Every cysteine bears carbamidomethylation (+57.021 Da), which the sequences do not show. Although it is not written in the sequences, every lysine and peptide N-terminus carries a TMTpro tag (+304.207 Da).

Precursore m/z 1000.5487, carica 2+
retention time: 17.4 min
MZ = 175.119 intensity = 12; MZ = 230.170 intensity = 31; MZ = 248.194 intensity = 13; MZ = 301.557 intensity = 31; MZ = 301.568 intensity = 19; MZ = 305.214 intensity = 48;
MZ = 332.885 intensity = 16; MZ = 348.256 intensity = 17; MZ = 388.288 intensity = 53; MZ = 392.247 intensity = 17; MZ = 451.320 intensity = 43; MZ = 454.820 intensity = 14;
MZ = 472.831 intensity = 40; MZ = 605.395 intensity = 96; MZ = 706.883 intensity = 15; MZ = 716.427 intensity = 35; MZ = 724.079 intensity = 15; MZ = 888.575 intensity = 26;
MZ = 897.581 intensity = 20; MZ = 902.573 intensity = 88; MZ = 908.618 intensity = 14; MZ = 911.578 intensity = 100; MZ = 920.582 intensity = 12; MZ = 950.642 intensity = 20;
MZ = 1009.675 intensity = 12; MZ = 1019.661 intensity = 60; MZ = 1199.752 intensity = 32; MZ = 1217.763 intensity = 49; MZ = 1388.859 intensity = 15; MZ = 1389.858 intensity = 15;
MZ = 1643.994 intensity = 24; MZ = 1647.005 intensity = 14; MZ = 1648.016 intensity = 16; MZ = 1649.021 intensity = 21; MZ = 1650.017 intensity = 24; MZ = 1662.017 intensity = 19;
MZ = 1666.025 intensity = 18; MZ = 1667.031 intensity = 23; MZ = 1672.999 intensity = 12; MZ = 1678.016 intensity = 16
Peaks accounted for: y1 451.320; y3 605.395; b3 950.642; b4-H3PO4 1019.661; whole tag 305.214
Best candidate: GKRS(ph)PT(ph)PGK
Assignment confidence: 98%
PTMs: phosphorylation on S4 and phosphorylation on T6
Calculated monoisotopic mass: 1999.0839 Da
Mass error: -0.5 ppm
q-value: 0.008
Protein: Microtubule-associated protein 1A (Map1a, Q9QYR6)
Residues: 2600-2608
Species: Mus musculus
Measured neutral mass: 1999.083 Da
Order not shown by the fragments: G1-R3, S4-T6, P7-G8

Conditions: organism=Mus musculus. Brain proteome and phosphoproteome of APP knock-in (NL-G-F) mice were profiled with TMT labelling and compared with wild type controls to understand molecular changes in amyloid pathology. Digest: trypsin. Note that the data were acquired on Q Exactive HF with HCD fragmentation.